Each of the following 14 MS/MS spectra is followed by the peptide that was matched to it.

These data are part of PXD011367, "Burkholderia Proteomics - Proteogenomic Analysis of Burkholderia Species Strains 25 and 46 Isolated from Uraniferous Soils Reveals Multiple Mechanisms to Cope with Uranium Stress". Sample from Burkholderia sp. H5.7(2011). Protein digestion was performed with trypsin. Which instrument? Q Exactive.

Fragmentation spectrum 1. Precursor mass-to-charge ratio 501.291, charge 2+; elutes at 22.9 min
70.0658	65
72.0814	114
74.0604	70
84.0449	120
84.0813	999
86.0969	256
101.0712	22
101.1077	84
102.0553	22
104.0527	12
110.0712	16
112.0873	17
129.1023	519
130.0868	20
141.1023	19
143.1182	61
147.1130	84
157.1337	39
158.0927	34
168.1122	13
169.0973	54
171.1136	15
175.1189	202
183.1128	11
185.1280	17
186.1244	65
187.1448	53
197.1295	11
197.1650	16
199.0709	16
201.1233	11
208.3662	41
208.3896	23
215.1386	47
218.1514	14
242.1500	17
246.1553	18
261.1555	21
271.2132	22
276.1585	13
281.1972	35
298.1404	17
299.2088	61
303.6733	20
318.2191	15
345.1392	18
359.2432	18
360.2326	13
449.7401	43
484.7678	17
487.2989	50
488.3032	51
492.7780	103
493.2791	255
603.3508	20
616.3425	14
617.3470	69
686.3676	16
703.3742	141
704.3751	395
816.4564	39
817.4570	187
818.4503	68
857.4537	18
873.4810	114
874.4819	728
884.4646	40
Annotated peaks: [(175.12, "y1"), (246.16, "y2"), (359.24, "y3"), (487.30, "y4"), (616.34, "y5"), (703.37, "y6"), (816.46, "y7"), (873.48, "y8"), (186.12, "b2"), (299.21, "b3"), (158.09, "y1-NH3"), (168.11, "b2-H2O"), (169.10, "b2-NH3"), (281.20, "b3-H2O"), (101.11, "a1"), (271.21, "a3"), (492.78, "prec-NH3++"), (345.14, "internal SEQ"), (84.04, "E-H2O immonium"), (84.08, "K-NH3 immonium"), (86.10, "L/I immonium"), (101.07, "Q immonium"), (102.06, "E immonium"), (112.09, "R-NH3 immonium")]
Proposed peptide: KGISEQLAR
Estimated confidence: almost certain, 99%
Modified residues: none
Elemental formula: C42H76N14O14
Cleavages seen: 8 of 8

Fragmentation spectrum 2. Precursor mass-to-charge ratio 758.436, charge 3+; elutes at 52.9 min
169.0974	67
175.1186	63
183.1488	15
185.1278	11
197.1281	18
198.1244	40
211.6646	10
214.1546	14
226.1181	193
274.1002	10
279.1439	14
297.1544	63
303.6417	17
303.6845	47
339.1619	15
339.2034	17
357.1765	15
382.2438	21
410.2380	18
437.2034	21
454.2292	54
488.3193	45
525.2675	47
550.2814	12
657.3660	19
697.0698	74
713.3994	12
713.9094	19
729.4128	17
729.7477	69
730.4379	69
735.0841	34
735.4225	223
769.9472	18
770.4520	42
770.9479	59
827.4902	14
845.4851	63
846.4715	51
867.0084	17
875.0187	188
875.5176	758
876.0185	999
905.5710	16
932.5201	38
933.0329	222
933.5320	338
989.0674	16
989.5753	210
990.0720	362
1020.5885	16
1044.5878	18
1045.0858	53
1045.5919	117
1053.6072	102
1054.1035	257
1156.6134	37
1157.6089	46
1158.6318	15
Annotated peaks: [(175.12, "y1"), (488.32, "y4"), (730.44, "y6"), (845.49, "y7"), (1156.61, "y10"), (713.40, "y12++"), (769.95, "y13++"), (875.02, "y15++"), (932.52, "y16++"), (989.07, "y17++"), (169.10, "b2"), (297.15, "b3"), (410.24, "b4"), (525.27, "b5"), (1044.59, "y18-NH3++"), (279.14, "b3-H2O"), (382.24, "a4"), (1157.61, "y10 isotope")]
Proposed peptide: APQIDPILLRPVDDLELTVR
Estimated confidence: highly likely, 90%
Modified residues: none
Elemental formula: C102H173N27O31
Cleavages seen: 11 of 19

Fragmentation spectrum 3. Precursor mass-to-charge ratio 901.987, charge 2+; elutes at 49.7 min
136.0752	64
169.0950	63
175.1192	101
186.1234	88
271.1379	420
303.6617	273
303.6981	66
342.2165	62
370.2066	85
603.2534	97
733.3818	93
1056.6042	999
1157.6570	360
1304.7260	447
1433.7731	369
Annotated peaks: [(175.12, "y1"), (733.38, "y7"), (1056.60, "y10"), (1157.66, "y11"), (1304.73, "y12"), (1433.77, "y13"), (271.14, "b3"), (370.21, "b4"), (342.22, "y3-NH3")]
Proposed peptide: GVNVEFTPLLSESAIAR
Estimated confidence: highly likely, 90%
Modified residues: none
Elemental formula: C80H131N21O26
Cleavages seen: 7 of 16

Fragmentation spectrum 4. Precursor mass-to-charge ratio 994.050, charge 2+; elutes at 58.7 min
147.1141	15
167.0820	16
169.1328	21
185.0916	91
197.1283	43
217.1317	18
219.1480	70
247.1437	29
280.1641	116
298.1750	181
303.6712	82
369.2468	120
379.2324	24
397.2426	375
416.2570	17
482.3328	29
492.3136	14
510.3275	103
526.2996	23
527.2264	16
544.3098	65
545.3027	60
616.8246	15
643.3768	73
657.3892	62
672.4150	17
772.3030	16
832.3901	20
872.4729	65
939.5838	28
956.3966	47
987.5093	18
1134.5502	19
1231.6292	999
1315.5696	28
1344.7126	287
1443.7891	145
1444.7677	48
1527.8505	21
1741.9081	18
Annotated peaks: [(416.26, "y4"), (545.30, "y5"), (872.47, "y8"), (987.51, "y9"), (1231.63, "y11"), (1344.71, "y12"), (1443.79, "y13"), (247.14, "b2"), (544.31, "b5"), (643.38, "b6"), (1741.91, "b16"), (526.30, "b5-H2O"), (219.15, "a2"), (167.08, "internal PS-H2O"), (169.13, "internal VP-CO"), (185.09, "internal PS"), (197.13, "internal VP"), (280.16, "internal PSL-H2O"), (298.18, "internal PSL"), (397.24, "internal VPSL"), (510.33, "internal PSLVI")]
Proposed peptide: FVPSLVIPFDVLDEGLAR
Estimated confidence: almost certain, 99%
Modified residues: none
Elemental formula: C94H147N21O26
Cleavages seen: 9 of 17

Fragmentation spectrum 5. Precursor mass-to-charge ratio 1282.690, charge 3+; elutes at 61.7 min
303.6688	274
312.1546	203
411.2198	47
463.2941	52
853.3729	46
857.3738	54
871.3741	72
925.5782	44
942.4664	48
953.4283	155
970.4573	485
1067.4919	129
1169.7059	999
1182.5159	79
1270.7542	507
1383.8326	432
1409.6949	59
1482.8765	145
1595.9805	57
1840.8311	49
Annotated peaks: [(925.58, "y9"), (463.29, "y9++"), (1169.71, "y11"), (1270.75, "y12"), (1383.83, "y13"), (1482.88, "y14"), (1595.98, "y15"), (857.37, "b7"), (970.46, "b8"), (1409.69, "b12"), (1840.83, "b17"), (953.43, "b8-NH3"), (942.47, "a8"), (312.15, "internal DPV"), (411.22, "internal PVDV")]
Proposed peptide: YPVNYGYIPQTLSGDGDPVDVLVITPFPLLAGSIVR
Estimated confidence: highly likely, 90%
Modified residues: none
Elemental formula: C180H277N41O52
Cleavages seen: 10 of 35

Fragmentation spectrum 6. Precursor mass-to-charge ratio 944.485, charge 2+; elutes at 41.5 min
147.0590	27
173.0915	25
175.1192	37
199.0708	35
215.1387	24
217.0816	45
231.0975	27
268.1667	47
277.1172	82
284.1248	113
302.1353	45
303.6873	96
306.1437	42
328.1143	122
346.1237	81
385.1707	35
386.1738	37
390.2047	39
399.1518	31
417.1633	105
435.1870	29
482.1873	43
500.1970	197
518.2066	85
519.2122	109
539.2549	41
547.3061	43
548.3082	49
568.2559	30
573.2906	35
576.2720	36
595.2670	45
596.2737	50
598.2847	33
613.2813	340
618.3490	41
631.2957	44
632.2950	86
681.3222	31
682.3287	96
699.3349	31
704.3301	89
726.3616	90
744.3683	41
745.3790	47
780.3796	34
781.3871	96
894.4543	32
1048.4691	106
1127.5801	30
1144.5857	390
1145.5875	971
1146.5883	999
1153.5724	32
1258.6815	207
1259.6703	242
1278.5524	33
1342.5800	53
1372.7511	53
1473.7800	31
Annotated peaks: [(547.31, "y5"), (618.35, "y6"), (1144.59, "y12"), (217.08, "b2"), (346.12, "b3"), (417.16, "b4"), (518.21, "b5"), (631.30, "b6"), (744.37, "b7"), (1127.58, "y12-NH3"), (199.07, "b2-H2O"), (328.11, "b3-H2O"), (399.15, "b4-H2O"), (500.20, "b5-H2O"), (613.28, "b6-H2O"), (726.36, "b7-H2O"), (894.45, "b9-H2O"), (284.12, "internal PAD"), (302.14, "internal TEA"), (385.17, "internal PADT")]
Proposed peptide: DTEATLLPADTAAATVAEK
Estimated confidence: highly likely, 90%
Modified residues: none
Elemental formula: C80H134N20O32
Cleavages seen: 8 of 18

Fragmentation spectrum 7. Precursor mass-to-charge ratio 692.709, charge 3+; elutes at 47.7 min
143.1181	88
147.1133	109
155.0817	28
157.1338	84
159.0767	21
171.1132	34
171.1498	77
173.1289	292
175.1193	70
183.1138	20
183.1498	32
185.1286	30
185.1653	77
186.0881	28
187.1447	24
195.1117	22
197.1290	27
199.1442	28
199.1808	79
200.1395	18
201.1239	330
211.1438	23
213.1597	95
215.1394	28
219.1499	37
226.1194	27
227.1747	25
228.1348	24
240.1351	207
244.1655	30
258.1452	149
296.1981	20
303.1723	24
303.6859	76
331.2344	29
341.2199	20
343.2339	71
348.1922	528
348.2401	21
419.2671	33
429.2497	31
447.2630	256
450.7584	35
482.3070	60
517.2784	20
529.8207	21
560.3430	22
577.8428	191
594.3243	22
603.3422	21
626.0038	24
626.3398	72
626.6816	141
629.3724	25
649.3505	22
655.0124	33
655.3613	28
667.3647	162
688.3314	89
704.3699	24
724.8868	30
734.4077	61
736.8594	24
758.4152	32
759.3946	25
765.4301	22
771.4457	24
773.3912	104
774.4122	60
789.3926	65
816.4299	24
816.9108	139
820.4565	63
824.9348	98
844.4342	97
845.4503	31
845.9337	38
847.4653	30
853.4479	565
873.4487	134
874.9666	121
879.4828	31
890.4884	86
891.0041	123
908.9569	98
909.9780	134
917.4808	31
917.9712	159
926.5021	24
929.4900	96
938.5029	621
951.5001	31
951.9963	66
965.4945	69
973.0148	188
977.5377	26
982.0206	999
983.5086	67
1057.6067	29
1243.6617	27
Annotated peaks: [(147.11, "y1"), (331.23, "y3"), (820.46, "y7"), (667.36, "y11++"), (724.89, "y12++"), (774.41, "y13++"), (824.93, "y14++"), (853.45, "y15++"), (909.98, "y16++"), (938.50, "y17++"), (626.00, "y17+++"), (982.02, "y18++"), (655.01, "y18+++"), (201.12, "b2"), (258.15, "b3"), (873.45, "b16++"), (908.96, "b17++"), (965.49, "b18++"), (917.48, "y8-H2O"), (594.32, "y10-NH3++"), (816.43, "y14-NH3++"), (844.43, "y15-H2O++"), (929.49, "y17-H2O++"), (973.01, "y18-H2O++"), (183.11, "b2-H2O"), (240.14, "b3-H2O"), (173.13, "a2"), (143.12, "internal GL-CO"), (157.13, "internal AL-CO"), (159.08, "internal GT"), (171.11, "internal GL"), (185.13, "internal AL"), (228.13, "internal GLG")]
Proposed peptide: ISGLGTVDEIRDRAFDALK
Estimated confidence: almost certain, 99%
Modified residues: none
Elemental formula: C90H150N26O30
Cleavages seen: 12 of 18

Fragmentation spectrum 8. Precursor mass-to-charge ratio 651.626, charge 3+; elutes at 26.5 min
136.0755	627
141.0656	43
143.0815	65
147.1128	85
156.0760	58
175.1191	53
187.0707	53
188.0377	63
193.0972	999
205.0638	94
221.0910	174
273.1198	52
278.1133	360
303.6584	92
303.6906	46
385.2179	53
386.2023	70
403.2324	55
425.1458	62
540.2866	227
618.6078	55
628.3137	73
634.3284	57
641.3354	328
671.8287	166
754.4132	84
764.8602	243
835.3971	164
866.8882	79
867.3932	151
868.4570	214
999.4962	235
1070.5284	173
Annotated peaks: [(147.11, "y1"), (403.23, "y3"), (540.29, "y4"), (641.34, "y5"), (754.41, "y6"), (868.46, "y7"), (999.50, "y8"), (1070.53, "y9"), (628.31, "y11++"), (671.83, "y12++"), (764.86, "y14++"), (866.89, "y16++"), (221.09, "b2"), (278.11, "b3"), (425.15, "b4"), (385.22, "y3-H2O"), (386.20, "y3-NH3"), (193.10, "a2"), (187.07, "internal GE"), (205.06, "internal GM[+15.9949]"), (273.12, "internal SGQ"), (136.08, "Y immonium"), (867.39, "y16++ isotope")]
Proposed peptide: GYGM[+15.9949]GESGQAMNITHQQK
Estimated confidence: almost certain, 99%
Modified residues: oxidation on M4
Elemental formula: C79H125N25O29S2
Cleavages seen: 13 of 17

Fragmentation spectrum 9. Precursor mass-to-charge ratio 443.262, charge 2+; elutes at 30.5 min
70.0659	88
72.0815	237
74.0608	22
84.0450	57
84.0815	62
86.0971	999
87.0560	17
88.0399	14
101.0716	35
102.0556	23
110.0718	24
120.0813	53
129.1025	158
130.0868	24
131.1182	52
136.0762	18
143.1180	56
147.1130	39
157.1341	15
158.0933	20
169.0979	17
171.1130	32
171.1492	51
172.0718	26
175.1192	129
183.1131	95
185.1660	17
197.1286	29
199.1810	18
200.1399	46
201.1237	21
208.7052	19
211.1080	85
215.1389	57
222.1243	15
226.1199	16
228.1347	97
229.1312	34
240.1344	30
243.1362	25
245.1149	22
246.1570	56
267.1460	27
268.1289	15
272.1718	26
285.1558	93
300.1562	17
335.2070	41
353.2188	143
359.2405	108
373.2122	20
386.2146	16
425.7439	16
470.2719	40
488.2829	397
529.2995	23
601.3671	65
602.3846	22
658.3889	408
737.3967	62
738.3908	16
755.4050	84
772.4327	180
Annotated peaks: [(175.12, "y1"), (246.16, "y2"), (359.24, "y3"), (488.28, "y4"), (601.37, "y5"), (658.39, "y6"), (772.43, "y7"), (228.13, "b2"), (285.16, "b3"), (158.09, "y1-NH3"), (229.13, "y2-NH3"), (470.27, "y4-H2O"), (755.41, "y7-NH3"), (211.11, "b2-NH3"), (267.15, "b3-H2O"), (268.13, "b3-NH3"), (200.14, "a2"), (143.12, "internal GI-CO"), (171.11, "internal GI"), (172.07, "internal NG"), (215.14, "internal IE-CO"), (243.14, "internal IE"), (300.16, "internal GIE"), (84.05, "E-H2O immonium"), (86.10, "L/I immonium"), (87.06, "N immonium"), (102.06, "E immonium")]
Proposed peptide: LNGIEIAR
Estimated confidence: almost certain, 99%
Modified residues: none
Elemental formula: C38H68N12O12
Cleavages seen: 7 of 7

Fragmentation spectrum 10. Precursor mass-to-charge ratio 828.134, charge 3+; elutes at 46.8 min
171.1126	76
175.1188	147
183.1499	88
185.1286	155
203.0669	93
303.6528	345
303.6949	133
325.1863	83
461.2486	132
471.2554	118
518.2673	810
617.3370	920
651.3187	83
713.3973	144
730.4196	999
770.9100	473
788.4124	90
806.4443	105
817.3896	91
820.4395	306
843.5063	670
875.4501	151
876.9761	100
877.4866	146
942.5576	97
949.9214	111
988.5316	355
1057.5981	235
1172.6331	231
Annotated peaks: [(175.12, "y1"), (461.25, "y4"), (518.27, "y5"), (617.34, "y6"), (730.42, "y7"), (843.51, "y8"), (942.56, "y9"), (1057.60, "y10"), (1172.63, "y11"), (185.13, "b2"), (713.40, "b14++"), (770.91, "b15++"), (820.44, "b16++"), (876.98, "b17++"), (203.07, "internal SD")]
Proposed peptide: IAIKDAGVKVSDIDDVILVGGQTR
Estimated confidence: highly likely, 90%
Modified residues: none
Elemental formula: C108H188N30O36
Cleavages seen: 10 of 23

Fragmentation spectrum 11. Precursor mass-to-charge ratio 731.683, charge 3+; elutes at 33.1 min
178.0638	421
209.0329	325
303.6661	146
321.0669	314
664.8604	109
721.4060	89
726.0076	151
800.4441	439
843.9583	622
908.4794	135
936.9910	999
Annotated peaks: [(664.86, "y12++"), (721.41, "y13++"), (800.44, "y15++"), (843.96, "y16++"), (908.48, "y17++"), (936.99, "y18++"), (321.07, "b2"), (726.01, "prec-NH3+++")]
Proposed peptide: C[+57.0215]C[+57.0215]GESGTLAVTRPDVSTQVR
Estimated confidence: highly likely, 90%
Modified residues: carbamidomethylation on C1 and carbamidomethylation on C2
Elemental formula: C87H149N29O33S2
Cleavages seen: 6 of 19

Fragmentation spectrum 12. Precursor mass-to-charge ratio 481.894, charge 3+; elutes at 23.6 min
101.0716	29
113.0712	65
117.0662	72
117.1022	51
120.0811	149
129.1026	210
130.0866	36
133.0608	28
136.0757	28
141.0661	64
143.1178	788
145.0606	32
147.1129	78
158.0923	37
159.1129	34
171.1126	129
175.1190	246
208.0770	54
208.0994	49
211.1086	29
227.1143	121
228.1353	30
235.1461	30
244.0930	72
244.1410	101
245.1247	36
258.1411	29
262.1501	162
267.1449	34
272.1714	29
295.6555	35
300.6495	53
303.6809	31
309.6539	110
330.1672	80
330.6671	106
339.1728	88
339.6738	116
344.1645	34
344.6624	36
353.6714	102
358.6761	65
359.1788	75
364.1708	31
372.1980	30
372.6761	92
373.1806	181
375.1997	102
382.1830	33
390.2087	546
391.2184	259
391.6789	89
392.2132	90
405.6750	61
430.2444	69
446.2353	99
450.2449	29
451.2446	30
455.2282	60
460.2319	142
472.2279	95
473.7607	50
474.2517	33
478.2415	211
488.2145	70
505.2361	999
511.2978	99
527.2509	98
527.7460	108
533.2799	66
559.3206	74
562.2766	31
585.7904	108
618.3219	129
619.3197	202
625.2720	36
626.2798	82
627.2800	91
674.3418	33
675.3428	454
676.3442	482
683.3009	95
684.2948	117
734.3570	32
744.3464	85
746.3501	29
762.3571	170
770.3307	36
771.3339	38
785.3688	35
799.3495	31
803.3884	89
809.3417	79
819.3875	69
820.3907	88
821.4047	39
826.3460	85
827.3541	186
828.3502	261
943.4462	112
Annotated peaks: [(175.12, "y1"), (262.15, "y2"), (390.21, "y3"), (505.24, "y4"), (618.32, "y5"), (675.34, "y6"), (819.39, "y8"), (244.14, "b2"), (478.24, "b4"), (625.27, "b5"), (826.35, "b8"), (158.09, "y1-NH3"), (245.12, "y2-NH3"), (372.20, "y3-H2O"), (373.18, "y3-NH3"), (488.21, "y4-NH3"), (227.11, "b2-NH3"), (460.23, "b4-H2O"), (762.36, "b8-CH4SO"), (626.28, "b12-H2O++"), (450.24, "a4"), (101.07, "Q immonium"), (120.08, "F immonium")]
Proposed peptide: SRFSM[+15.9949]GSGIDQSR
Estimated confidence: almost certain, 99%
Modified residues: oxidation on M5
Elemental formula: C57H94N20O22S
Cleavages seen: 9 of 12

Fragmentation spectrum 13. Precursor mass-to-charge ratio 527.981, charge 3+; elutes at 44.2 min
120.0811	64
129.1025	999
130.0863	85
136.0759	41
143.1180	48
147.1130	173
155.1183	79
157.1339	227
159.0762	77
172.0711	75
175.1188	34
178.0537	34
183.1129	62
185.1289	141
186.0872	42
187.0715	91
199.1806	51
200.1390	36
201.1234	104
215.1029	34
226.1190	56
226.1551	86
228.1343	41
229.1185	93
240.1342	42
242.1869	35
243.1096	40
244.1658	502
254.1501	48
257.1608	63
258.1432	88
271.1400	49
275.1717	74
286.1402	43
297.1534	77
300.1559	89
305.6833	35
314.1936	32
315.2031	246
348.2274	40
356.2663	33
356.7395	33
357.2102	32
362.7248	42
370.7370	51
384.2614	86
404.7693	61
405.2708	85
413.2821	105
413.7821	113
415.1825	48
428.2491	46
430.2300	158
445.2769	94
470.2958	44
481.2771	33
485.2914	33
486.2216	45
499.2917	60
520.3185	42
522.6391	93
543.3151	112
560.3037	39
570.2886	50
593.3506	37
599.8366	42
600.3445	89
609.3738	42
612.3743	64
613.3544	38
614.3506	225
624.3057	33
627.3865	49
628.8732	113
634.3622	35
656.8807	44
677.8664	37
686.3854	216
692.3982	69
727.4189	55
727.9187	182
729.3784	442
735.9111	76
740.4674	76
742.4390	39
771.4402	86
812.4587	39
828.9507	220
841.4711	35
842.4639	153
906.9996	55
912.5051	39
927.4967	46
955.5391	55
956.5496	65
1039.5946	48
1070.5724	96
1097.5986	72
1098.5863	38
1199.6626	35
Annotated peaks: [(147.11, "y1"), (244.17, "y2"), (315.20, "y3"), (430.23, "y4"), (543.32, "y5"), (614.35, "y6"), (729.38, "y7"), (842.46, "y8"), (955.54, "y9"), (1070.57, "y10"), (599.84, "y11++"), (727.42, "y14++"), (200.14, "b2"), (384.26, "b4"), (627.39, "b6"), (314.19, "b6++"), (740.47, "b7"), (370.74, "b7++"), (634.36, "b12++"), (129.10, "y1-H2O"), (130.09, "y1-NH3"), (226.16, "y2-H2O"), (183.11, "b2-NH3"), (254.15, "b3-NH3"), (609.37, "b6-H2O"), (305.68, "b6-NH3++"), (356.27, "a4"), (300.16, "internal LDA"), (415.18, "internal DAID"), (428.25, "internal AIKD"), (470.30, "internal IKDL"), (956.55, "y9 isotope")]
Proposed peptide: KAAIKDLLDAIDAPK
Estimated confidence: almost certain, 99%
Modified residues: none
Elemental formula: C71H124N18O22
Cleavages seen: 13 of 14

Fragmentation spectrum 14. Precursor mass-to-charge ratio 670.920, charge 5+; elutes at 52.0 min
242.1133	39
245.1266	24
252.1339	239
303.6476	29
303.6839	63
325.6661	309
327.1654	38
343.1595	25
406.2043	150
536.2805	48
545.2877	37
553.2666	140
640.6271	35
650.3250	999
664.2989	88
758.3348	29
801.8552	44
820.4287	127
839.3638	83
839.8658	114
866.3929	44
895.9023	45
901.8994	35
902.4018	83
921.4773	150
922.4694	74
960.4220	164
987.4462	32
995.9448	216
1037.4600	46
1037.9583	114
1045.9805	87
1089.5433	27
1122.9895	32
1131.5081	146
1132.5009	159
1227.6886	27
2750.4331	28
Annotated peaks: [(406.20, "y4"), (553.27, "y5"), (650.33, "y6"), (325.67, "y6++"), (820.43, "y8"), (921.48, "y9"), (545.29, "y11++"), (839.36, "b16++"), (895.90, "b17++"), (960.42, "b18++"), (640.63, "b18+++"), (995.94, "b19++"), (664.30, "b19+++"), (1131.51, "b22++"), (245.13, "y2-NH3"), (536.28, "y11-H2O++"), (242.11, "b3-H2O"), (327.17, "internal PATG"), (343.16, "internal AVGD"), (839.87, "b16++ isotope")]
Proposed peptide: STAEGETGHAHGHLEYLEAVGDPATGLPFGSSR
Estimated confidence: highly likely, 90%
Modified residues: none
Elemental formula: C144H216N42O51
Cleavages seen: 10 of 32